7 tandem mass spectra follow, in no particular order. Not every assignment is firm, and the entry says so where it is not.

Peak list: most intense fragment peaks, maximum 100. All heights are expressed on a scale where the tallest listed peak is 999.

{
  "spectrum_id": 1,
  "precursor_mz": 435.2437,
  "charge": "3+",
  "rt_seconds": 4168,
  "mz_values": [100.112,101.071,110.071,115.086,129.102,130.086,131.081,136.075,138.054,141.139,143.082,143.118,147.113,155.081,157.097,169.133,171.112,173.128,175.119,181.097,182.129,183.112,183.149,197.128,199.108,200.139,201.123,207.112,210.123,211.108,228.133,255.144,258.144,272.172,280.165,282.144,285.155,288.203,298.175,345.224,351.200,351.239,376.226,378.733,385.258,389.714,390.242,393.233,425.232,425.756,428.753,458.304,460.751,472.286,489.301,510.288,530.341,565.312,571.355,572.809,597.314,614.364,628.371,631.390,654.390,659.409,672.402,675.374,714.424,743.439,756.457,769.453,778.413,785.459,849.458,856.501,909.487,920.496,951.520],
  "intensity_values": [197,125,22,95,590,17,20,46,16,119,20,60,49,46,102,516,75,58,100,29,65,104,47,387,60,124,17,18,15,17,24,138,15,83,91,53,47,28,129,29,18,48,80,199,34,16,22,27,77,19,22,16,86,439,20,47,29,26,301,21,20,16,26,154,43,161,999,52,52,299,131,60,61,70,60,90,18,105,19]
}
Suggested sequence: GVQVAAM[Oxidation]TNLRK
Est. probability: 99%
PTMs: oxidation on M7 | Protein match: Large ribosomal subunit protein uL10 (rplJ, Q9KV32) | Position in protein: 32-43 | Residues the ladder does not order: G1-V2, N9-R11
Labelled peaks:
m/z 147.11: y1
m/z 530.34: y4
m/z 631.39: y5
m/z 778.41: y6
m/z 389.71: y6^2+
m/z 849.46: y7
m/z 425.23: y7^2+
m/z 920.50: y8
m/z 460.75: y8^2+
m/z 510.29: y9^2+
m/z 157.10: b2
m/z 285.16: b3
m/z 130.09: y1-NH3
m/z 200.14: y3-NH3^2+
m/z 614.36: y5-NH3
m/z 714.42: y6-CH4SO
m/z 785.46: y7-CH4SO
m/z 393.23: y7-CH4SO^2+
m/z 856.50: y8-CH4SO
m/z 428.75: y8-CH4SO^2+
m/z 565.31: y10-H2O^2+
m/z 129.10: a2
m/z 101.07: immonium Q

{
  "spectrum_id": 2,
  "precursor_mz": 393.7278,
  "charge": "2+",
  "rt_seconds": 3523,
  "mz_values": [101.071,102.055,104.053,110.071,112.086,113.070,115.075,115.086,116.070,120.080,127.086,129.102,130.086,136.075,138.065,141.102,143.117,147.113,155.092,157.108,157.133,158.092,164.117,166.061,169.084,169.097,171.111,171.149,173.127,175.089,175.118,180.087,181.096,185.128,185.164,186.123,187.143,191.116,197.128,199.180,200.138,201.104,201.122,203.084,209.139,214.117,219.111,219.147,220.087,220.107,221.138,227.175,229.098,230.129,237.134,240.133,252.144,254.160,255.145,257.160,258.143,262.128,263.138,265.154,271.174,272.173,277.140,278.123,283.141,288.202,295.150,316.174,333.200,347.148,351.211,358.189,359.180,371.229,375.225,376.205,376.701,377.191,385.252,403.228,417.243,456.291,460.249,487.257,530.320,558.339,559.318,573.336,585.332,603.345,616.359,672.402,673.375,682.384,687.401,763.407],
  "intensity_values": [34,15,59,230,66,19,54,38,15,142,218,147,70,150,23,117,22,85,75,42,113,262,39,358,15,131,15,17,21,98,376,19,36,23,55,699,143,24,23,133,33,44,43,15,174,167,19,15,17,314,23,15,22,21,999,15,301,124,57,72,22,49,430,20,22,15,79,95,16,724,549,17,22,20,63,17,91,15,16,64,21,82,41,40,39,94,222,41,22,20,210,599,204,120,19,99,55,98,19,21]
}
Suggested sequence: NVIGDIR
Est. probability: 98%
PTMs: none | Protein match: PTS system, trehalose-specific IIBC component (VC_0910, Q9KTJ2) | Position in protein: 136-142 | Residues the ladder does not order: none
Labelled peaks:
m/z 175.12: y1
m/z 288.20: y2
m/z 403.23: y3
m/z 460.25: y4
m/z 573.34: y5
m/z 672.40: y6
m/z 214.12: b2
m/z 157.11: y1-H2O
m/z 158.09: y1-NH3
m/z 271.17: y2-NH3
m/z 186.12: a2
m/z 112.09: immonium R-NH3

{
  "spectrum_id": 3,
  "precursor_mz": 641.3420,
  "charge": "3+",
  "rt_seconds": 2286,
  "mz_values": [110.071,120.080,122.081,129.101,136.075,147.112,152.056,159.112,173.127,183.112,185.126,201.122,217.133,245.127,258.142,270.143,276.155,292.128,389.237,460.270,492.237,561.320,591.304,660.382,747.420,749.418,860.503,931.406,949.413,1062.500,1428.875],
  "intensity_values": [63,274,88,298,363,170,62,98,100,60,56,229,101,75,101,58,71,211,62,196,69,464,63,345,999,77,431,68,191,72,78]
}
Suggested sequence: VTYQVDADGLLSVTALEK
Est. probability: 99%
PTMs: none | Protein match: Chaperone protein HscA homolog (hscA, Q9KTX8) | Position in protein: 470-487 | Residues the ladder does not order: V1-T2, Y3-Q4, D6-G9
Labelled peaks:
m/z 147.11: y1
m/z 276.16: y2
m/z 389.24: y3
m/z 460.27: y4
m/z 561.32: y5
m/z 660.38: y6
m/z 747.42: y7
m/z 860.50: y8
m/z 201.12: b2
m/z 492.24: b4
m/z 591.30: b5
m/z 949.41: b9
m/z 1062.50: b10
m/z 129.10: y1-H2O
m/z 258.14: y2-H2O
m/z 183.11: b2-H2O
m/z 931.41: b9-H2O
m/z 173.13: a2
m/z 185.13: int(AL)
m/z 292.13: int(YQ)
m/z 136.08: immonium Y

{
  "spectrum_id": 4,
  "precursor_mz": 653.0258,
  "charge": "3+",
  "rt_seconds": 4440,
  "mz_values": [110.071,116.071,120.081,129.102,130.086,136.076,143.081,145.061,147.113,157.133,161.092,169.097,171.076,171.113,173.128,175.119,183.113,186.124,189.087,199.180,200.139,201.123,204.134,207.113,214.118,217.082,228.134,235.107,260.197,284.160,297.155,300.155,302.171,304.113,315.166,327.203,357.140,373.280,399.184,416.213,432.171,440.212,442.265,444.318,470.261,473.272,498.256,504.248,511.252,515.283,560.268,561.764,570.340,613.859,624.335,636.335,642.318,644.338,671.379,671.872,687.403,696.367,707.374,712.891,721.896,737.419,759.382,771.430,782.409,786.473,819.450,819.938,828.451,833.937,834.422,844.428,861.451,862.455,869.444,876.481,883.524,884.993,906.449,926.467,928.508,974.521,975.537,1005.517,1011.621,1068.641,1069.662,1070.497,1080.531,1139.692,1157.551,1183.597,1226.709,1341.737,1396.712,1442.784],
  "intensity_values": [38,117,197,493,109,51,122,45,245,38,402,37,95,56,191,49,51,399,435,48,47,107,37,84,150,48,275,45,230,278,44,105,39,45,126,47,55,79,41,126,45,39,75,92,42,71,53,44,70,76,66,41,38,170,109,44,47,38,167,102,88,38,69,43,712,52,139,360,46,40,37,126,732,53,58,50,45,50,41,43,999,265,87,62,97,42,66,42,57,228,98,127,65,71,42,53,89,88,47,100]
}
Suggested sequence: TSINVTDSAGKPVNEALLK
Est. probability: 99%
PTMs: none | Protein match: Outer membrane protein assembly factor BamC (bamC, Q9KQ48) | Position in protein: 308-326 | Residues the ladder does not order: N14-E15
Labelled peaks:
m/z 147.11: y1
m/z 260.20: y2
m/z 373.28: y3
m/z 444.32: y4
m/z 687.40: y6
m/z 786.47: y7
m/z 883.52: y8
m/z 442.27: y8^2+
m/z 1011.62: y9
m/z 1068.64: y10
m/z 570.34: y11^2+
m/z 1226.71: y12
m/z 613.86: y12^2+
m/z 1341.74: y13
m/z 1442.78: y14
m/z 721.90: y14^2+
m/z 771.43: y15^2+
m/z 828.45: y16^2+
m/z 884.99: y17^2+
m/z 928.51: y18^2+
m/z 189.09: b2
m/z 302.17: b3
m/z 416.21: b4
m/z 515.28: b5
m/z 129.10: y1-H2O
m/z 130.09: y1-NH3
m/z 712.89: y14-H2O^2+
m/z 819.45: y16-H2O^2+
m/z 819.94: y16-NH3^2+
m/z 876.48: y17-NH3^2+
m/z 171.08: b2-H2O
m/z 284.16: b3-H2O
m/z 399.18: b4-NH3
m/z 498.26: b5-NH3
m/z 161.09: a2
m/z 173.13: int(SI-CO)
m/z 183.11: int(SI-H2O)
m/z 186.12: int(GK)
m/z 200.14: int(IN-CO)
m/z 201.12: int(SI)
m/z 214.12: int(NV)
m/z 217.08: int(TD)
m/z 228.13: int(IN)
m/z 297.16: int(SIN-H2O)
m/z 304.11: int(TDS)
m/z 315.17: int(SIN)
m/z 327.20: int(INV)
m/z 440.21: int(PVNE)
m/z 511.25: int(PVNEA)
m/z 624.34: int(PVNEAL)

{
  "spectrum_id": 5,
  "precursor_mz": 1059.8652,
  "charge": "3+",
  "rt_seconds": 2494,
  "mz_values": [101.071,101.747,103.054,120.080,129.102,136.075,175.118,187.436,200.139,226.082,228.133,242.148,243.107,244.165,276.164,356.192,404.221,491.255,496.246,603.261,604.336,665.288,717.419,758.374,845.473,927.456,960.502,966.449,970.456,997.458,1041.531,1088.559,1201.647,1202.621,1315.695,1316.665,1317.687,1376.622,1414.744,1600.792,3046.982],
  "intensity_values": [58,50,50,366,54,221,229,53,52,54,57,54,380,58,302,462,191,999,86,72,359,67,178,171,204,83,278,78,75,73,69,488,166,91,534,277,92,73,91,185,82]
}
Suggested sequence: NQLMSALQGSEFSLAGEVNLQDQLISQTR
Est. probability: 99%
PTMs: none | Protein match: Periplasmic chaperone PpiD (VC_1918, Q9KQT0) | Position in protein: 163-191 | Residues the ladder does not order: N1-Q2, M4-L7, Q8-A15, G16-E17
Labelled peaks:
m/z 175.12: y1
m/z 276.16: y2
m/z 404.22: y3
m/z 491.26: y4
m/z 604.34: y5
m/z 717.42: y6
m/z 845.47: y7
m/z 960.50: y8
m/z 1088.56: y9
m/z 1201.65: y10
m/z 1315.70: y11
m/z 1414.74: y12
m/z 1600.79: y14
m/z 243.11: b2
m/z 356.19: b3
m/z 758.37: b7
m/z 226.08: b2-NH3
m/z 1376.62: b13-NH3
m/z 200.14: int(NL-CO)
m/z 228.13: int(NL)
m/z 242.15: int(QL)
m/z 101.07: immonium Q
m/z 120.08: immonium F

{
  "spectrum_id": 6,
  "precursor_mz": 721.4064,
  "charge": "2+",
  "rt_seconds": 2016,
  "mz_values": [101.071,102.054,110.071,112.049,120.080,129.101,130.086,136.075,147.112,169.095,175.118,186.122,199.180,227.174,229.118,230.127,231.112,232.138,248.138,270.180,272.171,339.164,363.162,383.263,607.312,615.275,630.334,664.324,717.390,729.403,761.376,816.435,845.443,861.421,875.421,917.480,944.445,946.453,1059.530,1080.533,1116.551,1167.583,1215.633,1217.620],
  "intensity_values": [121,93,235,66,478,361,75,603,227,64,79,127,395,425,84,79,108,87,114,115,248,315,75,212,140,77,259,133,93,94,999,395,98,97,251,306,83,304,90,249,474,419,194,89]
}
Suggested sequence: LLVGLANPGPEYAK
Est. probability: 99%
PTMs: none | Protein match: Peptidyl-tRNA hydrolase (pth, Q9KQ21) | Position in protein: 7-20 | Residues the ladder does not order: P10-A13
Labelled peaks:
m/z 147.11: y1
m/z 607.31: y5
m/z 664.32: y6
m/z 761.38: y7
m/z 875.42: y8
m/z 946.45: y9
m/z 1059.53: y10
m/z 1116.55: y11
m/z 1215.63: y12
m/z 227.17: b2
m/z 383.26: b4
m/z 129.10: y1-H2O
m/z 130.09: y1-NH3
m/z 199.18: a2
m/z 270.18: int(LVG)
m/z 615.28: int(PGPEYA)
m/z 102.05: immonium E
m/z 136.08: immonium Y

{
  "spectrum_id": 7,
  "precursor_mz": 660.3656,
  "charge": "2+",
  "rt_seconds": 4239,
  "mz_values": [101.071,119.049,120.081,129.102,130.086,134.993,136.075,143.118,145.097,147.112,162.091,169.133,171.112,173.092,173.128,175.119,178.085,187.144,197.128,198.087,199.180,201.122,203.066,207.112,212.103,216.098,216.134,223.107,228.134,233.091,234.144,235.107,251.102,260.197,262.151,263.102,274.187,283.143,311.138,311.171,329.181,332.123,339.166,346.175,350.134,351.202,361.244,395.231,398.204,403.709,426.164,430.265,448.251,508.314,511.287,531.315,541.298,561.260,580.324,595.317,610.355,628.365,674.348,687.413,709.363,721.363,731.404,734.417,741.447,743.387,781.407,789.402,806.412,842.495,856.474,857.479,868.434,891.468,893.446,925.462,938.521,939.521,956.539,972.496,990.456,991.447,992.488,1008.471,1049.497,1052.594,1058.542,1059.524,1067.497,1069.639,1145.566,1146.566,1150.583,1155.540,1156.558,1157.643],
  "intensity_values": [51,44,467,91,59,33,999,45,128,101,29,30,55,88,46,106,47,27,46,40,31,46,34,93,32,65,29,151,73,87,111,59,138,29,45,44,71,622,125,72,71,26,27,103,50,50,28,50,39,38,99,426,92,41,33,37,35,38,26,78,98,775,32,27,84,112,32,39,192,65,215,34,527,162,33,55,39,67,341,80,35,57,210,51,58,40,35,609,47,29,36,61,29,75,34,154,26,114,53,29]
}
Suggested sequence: YSLNTLPTPVSK
Est. probability: 50%
Alternative assignments: YSINTLPTPVSK (50%)
Labelled peaks (top candidate):
m/z 147.11: y1
m/z 234.14: y2
m/z 430.27: y4
m/z 531.32: y5
m/z 628.37: y6
m/z 741.45: y7
m/z 842.50: y8
m/z 956.54: y9
m/z 251.10: b2
m/z 129.10: y1-H2O
m/z 130.09: y1-NH3
m/z 216.13: y2-H2O
m/z 610.36: y6-H2O
m/z 938.52: y9-H2O
m/z 939.52: y9-NH3
m/z 1052.59: y10-NH3
m/z 233.09: b2-H2O
m/z 346.18: b3-H2O
m/z 561.26: b5-H2O
m/z 674.35: b6-H2O
m/z 223.11: a2
m/z 311.17: int(LNT-H2O)
m/z 329.18: int(LNT)
m/z 395.23: int(PTPV)
m/z 136.08: immonium Y

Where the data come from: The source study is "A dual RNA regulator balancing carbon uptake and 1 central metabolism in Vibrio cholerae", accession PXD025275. Sample source (organism): Vibrio cholerae O1 biovar El Tor str. N16961. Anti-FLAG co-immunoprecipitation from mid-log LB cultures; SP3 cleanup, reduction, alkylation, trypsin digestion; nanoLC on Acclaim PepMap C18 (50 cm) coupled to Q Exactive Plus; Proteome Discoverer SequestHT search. Sample conditions: material: cell lysate immunoprecipitate; genotype: wild type with empty vector control; treatment: anti-FLAG pull-down; medium: LB; time: mid-log phase. Enzyme: trypsin. The instrument was Q Exactive Plus, and the fragmentation method was HCD.